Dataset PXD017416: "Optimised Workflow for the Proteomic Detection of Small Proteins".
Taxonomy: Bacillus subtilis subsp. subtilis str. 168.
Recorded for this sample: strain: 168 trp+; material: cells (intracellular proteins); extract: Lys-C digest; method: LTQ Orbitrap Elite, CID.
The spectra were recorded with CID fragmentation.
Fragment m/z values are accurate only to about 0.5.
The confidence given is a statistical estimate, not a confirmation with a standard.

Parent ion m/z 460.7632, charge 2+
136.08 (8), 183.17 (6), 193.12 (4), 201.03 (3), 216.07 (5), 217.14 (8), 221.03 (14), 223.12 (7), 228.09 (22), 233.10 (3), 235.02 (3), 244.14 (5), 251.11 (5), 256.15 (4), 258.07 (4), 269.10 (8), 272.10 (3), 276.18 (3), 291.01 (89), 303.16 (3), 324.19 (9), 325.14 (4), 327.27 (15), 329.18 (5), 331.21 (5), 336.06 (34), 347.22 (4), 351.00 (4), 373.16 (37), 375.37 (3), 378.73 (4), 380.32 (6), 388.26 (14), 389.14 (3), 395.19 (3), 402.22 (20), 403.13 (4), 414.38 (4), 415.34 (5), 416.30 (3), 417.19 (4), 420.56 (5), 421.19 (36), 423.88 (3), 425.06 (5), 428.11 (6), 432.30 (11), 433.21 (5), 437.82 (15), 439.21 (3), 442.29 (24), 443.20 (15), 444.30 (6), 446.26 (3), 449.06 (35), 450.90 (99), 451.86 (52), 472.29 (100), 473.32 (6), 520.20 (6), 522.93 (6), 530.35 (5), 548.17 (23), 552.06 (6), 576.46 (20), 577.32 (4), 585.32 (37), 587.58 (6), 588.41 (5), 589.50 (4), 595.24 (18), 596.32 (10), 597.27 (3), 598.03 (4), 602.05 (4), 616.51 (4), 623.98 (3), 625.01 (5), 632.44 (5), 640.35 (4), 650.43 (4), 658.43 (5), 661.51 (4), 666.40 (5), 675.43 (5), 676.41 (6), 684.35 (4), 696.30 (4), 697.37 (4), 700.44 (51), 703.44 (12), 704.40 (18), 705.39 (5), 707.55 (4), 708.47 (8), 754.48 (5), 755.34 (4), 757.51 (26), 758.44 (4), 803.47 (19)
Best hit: YGDIVRVV
Chance of being right: 99%
Competing matches: none found
Elemental formula: C42H69N11O12 | Error: -0.9 ppm | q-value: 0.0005 | From protein: Alanine--tRNA ligase (alaS, O34526) | Protein's organism: Bacillus subtilis | Observed mass: 919.512 Da | Termini: one end was not made by the enzyme
Peak assignments: 193.12 -> a2, 217.14 -> y2, 221.03 -> b2, 336.06 -> b3, 373.16 -> y3, 402.22 -> b7++, 449.06 -> b4, 472.29 -> y4, 473.32 -> y4 13C, 548.17 -> b5, 585.32 -> y5, 700.44 -> y6, 704.40 -> b6, 705.39 -> b6 13C, 757.51 -> y7, 758.44 -> y7 13C, 803.47 -> b7